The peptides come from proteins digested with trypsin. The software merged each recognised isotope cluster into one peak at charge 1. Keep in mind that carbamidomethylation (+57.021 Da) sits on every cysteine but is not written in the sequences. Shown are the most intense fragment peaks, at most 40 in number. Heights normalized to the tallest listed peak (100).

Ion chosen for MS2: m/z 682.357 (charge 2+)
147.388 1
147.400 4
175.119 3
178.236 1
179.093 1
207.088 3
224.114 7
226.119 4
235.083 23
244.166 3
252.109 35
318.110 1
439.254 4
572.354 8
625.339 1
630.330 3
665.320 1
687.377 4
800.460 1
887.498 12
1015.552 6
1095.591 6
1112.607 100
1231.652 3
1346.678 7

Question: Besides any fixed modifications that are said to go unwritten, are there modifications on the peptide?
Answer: No modification to report.

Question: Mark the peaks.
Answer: 175.119 y(1), 224.114 a(2), 226.119 internal PQ, 235.083 b(2)-NH3, 252.109 b(2), 572.354 y(5), 625.339 y(11)++, 687.377 y(6), 800.460 y(7), 887.498 y(8), 1015.552 y(9), 1095.591 y(10)-NH3, 1112.607 y(10), 1231.652 y(11)-H2O

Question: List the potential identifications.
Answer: NHPQSIDLNAVR (confidence 99%)